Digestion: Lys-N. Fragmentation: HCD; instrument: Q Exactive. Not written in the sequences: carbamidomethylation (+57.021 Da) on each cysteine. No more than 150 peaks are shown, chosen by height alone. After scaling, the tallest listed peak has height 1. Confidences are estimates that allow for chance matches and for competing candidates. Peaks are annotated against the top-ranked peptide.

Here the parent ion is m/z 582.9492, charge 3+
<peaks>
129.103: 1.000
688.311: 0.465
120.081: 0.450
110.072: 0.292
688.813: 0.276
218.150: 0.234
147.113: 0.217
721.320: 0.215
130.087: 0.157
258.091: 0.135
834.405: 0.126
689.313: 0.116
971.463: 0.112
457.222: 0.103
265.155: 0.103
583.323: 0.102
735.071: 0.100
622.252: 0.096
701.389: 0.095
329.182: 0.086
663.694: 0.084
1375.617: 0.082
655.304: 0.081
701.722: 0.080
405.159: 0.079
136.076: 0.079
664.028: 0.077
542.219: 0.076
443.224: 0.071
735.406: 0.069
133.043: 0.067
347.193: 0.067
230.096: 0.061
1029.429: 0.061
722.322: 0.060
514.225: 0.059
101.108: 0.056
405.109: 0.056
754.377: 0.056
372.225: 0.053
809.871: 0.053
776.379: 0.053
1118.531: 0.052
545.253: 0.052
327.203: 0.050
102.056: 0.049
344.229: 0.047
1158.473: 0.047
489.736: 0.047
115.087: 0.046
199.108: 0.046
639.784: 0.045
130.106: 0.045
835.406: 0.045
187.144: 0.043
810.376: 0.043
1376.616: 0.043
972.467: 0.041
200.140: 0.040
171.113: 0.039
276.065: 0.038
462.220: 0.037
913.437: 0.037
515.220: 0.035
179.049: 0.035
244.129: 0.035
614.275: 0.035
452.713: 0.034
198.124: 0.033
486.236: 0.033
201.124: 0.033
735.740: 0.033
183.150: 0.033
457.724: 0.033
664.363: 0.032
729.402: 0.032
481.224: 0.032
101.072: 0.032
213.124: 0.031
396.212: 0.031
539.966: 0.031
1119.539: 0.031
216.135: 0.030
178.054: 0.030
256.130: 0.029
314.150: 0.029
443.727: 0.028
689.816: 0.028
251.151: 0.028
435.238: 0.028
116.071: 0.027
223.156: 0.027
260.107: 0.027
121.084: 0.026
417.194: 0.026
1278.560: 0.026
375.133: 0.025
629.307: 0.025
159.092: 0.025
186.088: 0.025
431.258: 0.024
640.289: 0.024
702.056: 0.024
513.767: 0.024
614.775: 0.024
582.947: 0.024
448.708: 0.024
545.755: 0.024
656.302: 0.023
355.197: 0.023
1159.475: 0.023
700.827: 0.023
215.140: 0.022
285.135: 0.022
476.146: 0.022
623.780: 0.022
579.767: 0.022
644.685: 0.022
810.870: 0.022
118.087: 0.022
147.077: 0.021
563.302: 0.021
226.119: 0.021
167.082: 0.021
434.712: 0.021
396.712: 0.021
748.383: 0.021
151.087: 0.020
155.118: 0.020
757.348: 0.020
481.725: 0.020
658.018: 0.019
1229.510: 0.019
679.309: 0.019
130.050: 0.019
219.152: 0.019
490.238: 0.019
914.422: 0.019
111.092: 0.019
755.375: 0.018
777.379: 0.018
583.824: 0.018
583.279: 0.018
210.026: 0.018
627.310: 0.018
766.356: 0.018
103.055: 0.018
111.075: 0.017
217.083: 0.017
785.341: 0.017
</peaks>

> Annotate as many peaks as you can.
y1 +K (147.11), y2 +A (218.15), y3 +E (347.19), y4 +D (462.22), y5 +C (622.25), y6 +V (721.32), y7 +I (834.41), y8 +H (971.46), y8^2 (486.24), y9 +F (1118.53), y10 +C (1278.56), y10^2 (639.78), y11 +P (1375.62), y11^2 (688.31), y13^2 +GV (766.36), y14^2 +S (809.87), b2 +KS (216.14), b4 +GV (372.23), b6 +PC (629.31), b7 +F (776.38), b8 +H (913.44), b8^2 (457.22), b9^2 +I (513.77), b10^2 +V (563.30), b12^2 +CD (700.83), y1-H2O (129.10), y1-NH3 (130.09), y2-H2O (200.14), y2-NH3 (201.12), y3-H2O (329.18), y11-H2O^2 (679.31), y13-H2O^2 (757.35), b2-H2O (198.12), b2-NH3 (199.11), b3-NH3 (256.13), b4-NH3 (355.20), b8-NH3^2 (448.71), a1 (101.11), a4 (344.23), a7 (748.38), prec^3 (582.95), internal HI-CO (223.16), internal SGV-H2O (226.12), internal PC-CO (230.10), internal SGV (244.13), internal HI (251.15), internal PC (258.09), internal VC (260.11), internal CD (276.07), internal FH (285.14), internal VCD (375.13), internal CDE (405.11), internal PCF (405.16), internal CDEA (476.15), internal PCFH (542.22), internal PCFHI (655.30), internal PCFHIV (754.38), immonium E (102.06), immonium H (110.07), immonium F (120.08), immonium C(cam) (133.04), immonium H 13C (111.08), immonium F 13C (121.08), y1-H2O 13C (130.11), y2 13C (219.15), b8^2 13C (457.72), prec^3 13C (583.28), y10^2 13C (640.29), internal PCFHI 13C (656.30), y11^2 13C (688.81), y11^2 13C2 (689.31), y11^2 13C3 (689.82), y6 13C (722.32), internal PCFHIV 13C (755.38), b7 13C (777.38), y14^2 13C (810.38), y14^2 13C2 (810.87), y7 13C (835.41), y8 13C (972.47), y9 13C (1119.54), y11 13C (1376.62)

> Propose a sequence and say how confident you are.
KSGVPCFHIVCDEAK 99%